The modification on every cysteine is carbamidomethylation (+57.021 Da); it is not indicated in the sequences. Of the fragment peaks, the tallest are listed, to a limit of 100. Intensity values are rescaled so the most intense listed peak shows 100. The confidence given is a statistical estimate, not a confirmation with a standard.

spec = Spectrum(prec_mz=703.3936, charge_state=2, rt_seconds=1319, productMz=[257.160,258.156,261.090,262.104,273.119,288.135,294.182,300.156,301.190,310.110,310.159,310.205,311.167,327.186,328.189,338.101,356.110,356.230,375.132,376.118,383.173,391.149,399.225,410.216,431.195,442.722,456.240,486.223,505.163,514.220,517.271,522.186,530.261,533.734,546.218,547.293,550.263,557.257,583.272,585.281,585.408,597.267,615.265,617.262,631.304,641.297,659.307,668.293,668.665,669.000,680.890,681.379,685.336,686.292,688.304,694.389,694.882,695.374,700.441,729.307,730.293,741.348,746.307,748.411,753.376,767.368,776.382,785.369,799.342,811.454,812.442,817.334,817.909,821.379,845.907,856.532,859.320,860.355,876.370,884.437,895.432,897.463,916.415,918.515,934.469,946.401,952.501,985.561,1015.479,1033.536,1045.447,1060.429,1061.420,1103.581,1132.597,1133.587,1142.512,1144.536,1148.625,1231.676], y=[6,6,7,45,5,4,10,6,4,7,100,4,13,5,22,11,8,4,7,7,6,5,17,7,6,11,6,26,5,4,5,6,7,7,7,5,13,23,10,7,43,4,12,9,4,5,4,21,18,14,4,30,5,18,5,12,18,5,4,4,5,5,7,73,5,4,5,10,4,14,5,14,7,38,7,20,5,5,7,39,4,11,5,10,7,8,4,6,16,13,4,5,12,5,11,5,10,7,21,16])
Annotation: y5 = 585.408, y6 = 700.441, y8 = 856.532, y9 = 985.561, y10 = 1148.625, b2 = 258.156, b4 = 550.263, b7 = 821.379, b8 = 934.469, b9 = 1033.536, b9²⁺ = 517.271, b10 = 1132.597, b11 = 1231.676, y2-NH3 = 257.160, y3-NH3 = 356.230, p-H2O²⁺ = 694.389, p-NH3²⁺ = 694.882, internal VDL = 328.189
Top candidate: TRYEGVDLVVVR (99%)
Formula: C62H104N18O19; Precursor error: +0.1 ppm; Bonds covered: 9 of 11; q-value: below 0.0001; Protein: Isocitrate dehydrogenase, NAD-dependent (MXAN_6337, Q1CYR1); Position in protein: 108-119; Organism: Myxococcus xanthus; Measured neutral mass: 1404.773 Da; Order not fixed by the main ion series: T1-R2, G5-V6

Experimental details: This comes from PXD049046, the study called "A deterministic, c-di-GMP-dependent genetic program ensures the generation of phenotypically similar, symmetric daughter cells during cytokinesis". Sample organism: Myxococcus xanthus. Recorded for this sample: material: cells; treatment: biotin 100 µM and cephalexin 35 µg/ml; time: 4 h; medium: 1% CTT liquid medium; extract: streptavidin enrichment of biotinylated proteins, on-bead tryptic digest. The peptides result from digestion with trypsin. Mass spectrometer Orbitrap Exploris 480, fragmentation HCD.